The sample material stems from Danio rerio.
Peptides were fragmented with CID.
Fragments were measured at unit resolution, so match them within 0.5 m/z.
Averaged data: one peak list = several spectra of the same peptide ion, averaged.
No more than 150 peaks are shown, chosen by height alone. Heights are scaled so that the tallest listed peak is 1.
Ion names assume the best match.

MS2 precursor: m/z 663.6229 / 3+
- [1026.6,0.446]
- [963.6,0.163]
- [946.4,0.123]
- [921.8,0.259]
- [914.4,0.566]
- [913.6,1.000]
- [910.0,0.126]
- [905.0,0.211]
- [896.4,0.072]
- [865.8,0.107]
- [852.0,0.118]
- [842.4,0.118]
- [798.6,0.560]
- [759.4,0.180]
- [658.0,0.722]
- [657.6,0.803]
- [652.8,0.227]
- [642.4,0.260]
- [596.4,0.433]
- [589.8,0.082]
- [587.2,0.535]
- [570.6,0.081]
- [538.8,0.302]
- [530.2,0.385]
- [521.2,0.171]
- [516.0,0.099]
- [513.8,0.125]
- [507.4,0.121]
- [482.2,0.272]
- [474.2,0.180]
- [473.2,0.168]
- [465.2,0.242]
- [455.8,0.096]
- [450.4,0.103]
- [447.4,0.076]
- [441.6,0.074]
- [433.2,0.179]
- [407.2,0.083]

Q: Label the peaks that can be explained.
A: 407.2 = y3+ | 798.6 = y6+ | 913.6 = y7+ | 1026.6 = y8+ | 513.8 = y8++ | 530.2 = b5+ | 759.4 = b7+ | 963.6 = b9+ | 482.2 = b9++ | 538.8 = b10++ | 596.4 = b11++ | 865.8 = b15++ | 896.4 = y7-NH3+ | 658.0 = precursor-H2O+++ | 914.4 = y7+ iso1

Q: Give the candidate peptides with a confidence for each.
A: DGDKNNDGM[Oxidation]LDFDEFLK (99%)

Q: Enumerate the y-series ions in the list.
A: y3, y6, y7 and y8.

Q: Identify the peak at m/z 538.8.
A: The peak at m/z 538.8 belongs to b10++, i.e. the first 10 residues (DGDKNNDGML), charge 2+.

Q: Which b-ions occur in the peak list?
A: b5, b7, b9, b10, b11 and b15.

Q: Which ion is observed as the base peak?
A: The peak at m/z 913.6 belongs to y7+, i.e. the last 7 residues (DFDEFLK), charge 1+.